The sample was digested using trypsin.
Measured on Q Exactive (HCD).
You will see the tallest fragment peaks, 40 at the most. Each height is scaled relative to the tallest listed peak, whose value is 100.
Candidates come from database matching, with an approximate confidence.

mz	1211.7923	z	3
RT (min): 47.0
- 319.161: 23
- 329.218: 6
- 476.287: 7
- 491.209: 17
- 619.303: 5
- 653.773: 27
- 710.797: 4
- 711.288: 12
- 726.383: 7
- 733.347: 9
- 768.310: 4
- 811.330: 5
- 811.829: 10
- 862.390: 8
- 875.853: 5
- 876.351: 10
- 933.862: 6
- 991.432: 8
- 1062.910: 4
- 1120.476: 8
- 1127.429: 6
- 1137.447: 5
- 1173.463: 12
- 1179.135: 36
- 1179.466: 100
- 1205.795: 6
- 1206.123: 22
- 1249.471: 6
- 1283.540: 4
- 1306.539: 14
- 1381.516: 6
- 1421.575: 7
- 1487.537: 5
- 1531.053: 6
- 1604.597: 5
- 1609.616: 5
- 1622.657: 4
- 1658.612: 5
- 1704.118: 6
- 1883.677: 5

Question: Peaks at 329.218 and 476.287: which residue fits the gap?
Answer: Delta = 147.069; match: phenylalanine (F) (residue mass 147.068).

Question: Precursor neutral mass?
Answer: Multiplying (m/z − 1.00728) by 3 gives a neutral mass of 3632.355 Da.

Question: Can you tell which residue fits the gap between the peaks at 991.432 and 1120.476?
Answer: The spacing of 129.044 matches glutamate (E), whose residue mass is 129.043.

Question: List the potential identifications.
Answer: KVTFSYS[+79.9663]EDEDEEEDESNNGEEEENKGDGDK
How sure: probable
Alternatives: KVTFS[+79.9663]YSEDEDEEEDESNNGEEEENKGDGDK [unlikely]
Localization is not certain.

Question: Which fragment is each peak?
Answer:
* 319.161 = y3
* 491.209 = y5
* 619.303 = y6
* 733.347 = y7
* 862.390 = y8
* 991.432 = y9
* 1120.476 = y10
* 1306.539 = y12
* 653.773 = y12²⁺
* 710.797 = y13²⁺
* 811.330 = y15²⁺
* 875.853 = y16²⁺
* 329.218 = b3
* 476.287 = b4
* 726.383 = b6
* 1137.447 = b9
* 1381.516 = b11
* 1883.677 = b15
* 876.351 = b7-NH3
* 1249.471 = b10-NH3
* 1283.540 = b11-H3PO4
* 1179.135 = parent-H3PO4³⁺
* 1205.795 = parent-H2O³⁺
* 1206.123 = parent-NH3³⁺
* 1179.466 = parent-H3PO4³⁺ isotope

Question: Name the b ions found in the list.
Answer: b3, b4, b6, b9, b11 and b15.